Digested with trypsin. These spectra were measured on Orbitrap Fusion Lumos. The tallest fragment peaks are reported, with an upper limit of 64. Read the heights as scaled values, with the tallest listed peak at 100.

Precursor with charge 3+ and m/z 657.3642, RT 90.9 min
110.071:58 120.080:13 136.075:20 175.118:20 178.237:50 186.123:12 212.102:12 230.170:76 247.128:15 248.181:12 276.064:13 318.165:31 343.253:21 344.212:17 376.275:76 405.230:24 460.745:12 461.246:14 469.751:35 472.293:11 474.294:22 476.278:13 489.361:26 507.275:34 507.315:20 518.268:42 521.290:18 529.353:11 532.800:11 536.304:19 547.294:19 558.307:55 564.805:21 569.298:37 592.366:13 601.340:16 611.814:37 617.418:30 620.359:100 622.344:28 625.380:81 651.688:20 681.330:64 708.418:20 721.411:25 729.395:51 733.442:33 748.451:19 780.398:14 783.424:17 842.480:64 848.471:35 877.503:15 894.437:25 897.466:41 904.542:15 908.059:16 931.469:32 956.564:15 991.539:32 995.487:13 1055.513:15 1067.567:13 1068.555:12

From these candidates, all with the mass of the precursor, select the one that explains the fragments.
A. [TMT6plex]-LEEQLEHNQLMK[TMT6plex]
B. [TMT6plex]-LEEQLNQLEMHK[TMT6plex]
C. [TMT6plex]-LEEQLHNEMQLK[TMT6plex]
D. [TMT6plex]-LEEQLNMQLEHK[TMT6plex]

The answer is C, [TMT6plex]-LEEQLHNEMQLK[TMT6plex]. b and y ions matched to peaks: 10 for A, 7 for B, 14 for C and 7 for D.

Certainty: 0.99
Assigned peaks:
| m/z | ion |
|---|---|
| 110.07 | Imm-H |
| 230.17 | cleaved tag |
| 343.25 | b1 |
| 376.28 | y1 |
| 472.29 | b2 |
| 489.36 | y2 |
| 547.29 | b7^2 |
| 564.81 | y7^2 |
| 601.34 | b3 |
| 611.81 | b8^2 |
| 617.42 | y3 |
| 651.69 | p-NH3^3 |
| 729.40 | b4 |
| 748.45 | y4 |
| 842.48 | b5 |
| 877.50 | y5 |
| 991.54 | y6 |